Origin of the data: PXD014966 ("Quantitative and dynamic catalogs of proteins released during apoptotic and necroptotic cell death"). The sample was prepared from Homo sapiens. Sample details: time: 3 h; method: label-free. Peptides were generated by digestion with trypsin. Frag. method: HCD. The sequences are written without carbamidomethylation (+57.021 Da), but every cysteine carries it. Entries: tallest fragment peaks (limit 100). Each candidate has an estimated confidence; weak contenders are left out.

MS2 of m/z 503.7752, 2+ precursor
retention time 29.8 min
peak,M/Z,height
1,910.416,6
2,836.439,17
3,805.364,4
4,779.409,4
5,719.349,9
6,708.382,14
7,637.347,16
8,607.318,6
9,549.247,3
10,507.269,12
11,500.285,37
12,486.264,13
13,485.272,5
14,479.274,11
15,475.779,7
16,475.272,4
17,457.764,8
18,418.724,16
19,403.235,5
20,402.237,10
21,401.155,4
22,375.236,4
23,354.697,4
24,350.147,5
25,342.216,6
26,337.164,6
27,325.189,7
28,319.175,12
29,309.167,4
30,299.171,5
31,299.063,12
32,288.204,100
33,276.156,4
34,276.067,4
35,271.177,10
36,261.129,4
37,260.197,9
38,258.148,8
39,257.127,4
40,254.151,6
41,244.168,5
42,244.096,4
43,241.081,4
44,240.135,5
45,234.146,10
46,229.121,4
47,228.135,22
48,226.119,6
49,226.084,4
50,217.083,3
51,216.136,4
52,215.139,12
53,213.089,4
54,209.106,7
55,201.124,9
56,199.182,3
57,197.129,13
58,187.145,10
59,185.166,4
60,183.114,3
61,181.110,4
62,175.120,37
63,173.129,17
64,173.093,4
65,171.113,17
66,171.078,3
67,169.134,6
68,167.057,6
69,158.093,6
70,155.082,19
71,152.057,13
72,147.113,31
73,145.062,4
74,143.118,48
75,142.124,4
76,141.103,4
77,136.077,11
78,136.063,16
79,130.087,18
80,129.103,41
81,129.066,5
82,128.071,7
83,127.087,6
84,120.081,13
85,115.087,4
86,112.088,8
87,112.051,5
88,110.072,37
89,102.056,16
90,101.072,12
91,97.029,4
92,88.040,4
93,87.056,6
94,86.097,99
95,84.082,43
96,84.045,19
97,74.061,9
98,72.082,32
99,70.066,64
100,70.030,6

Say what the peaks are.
{"175.12": "y1", "288.20": "y2", "403.24": "y3", "500.29": "y4", "637.35": "y5", "319.18": "y5++", "708.38": "y6", "354.70": "y6++", "836.44": "y8", "418.72": "y8++", "171.11": "b2", "228.14": "b3", "299.17": "b4", "507.27": "b6", "719.35": "b8", "158.09": "y1-NH3", "271.18": "y2-NH3", "143.12": "a2", "479.27": "a6", "101.07": "int(GA-CO)", "129.07": "int(GA)", "181.11": "int(AH-CO)", "201.12": "int(DL-CO)", "209.11": "int(AH)", "213.09": "int(PD)", "229.12": "int(DL)", "337.16": "int(GAAH)", "350.15": "int(HPD)", "70.07": "immonium P", "86.10": "immonium L/I", "88.04": "immonium D", "110.07": "immonium H", "112.09": "immonium R-NH3"}

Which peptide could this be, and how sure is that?
GLGAAHPDLR, 0.99

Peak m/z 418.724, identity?
The annotation at m/z 418.724 is y8++, which stands for the last 8 residues (GAAHPDLR), charge 2+.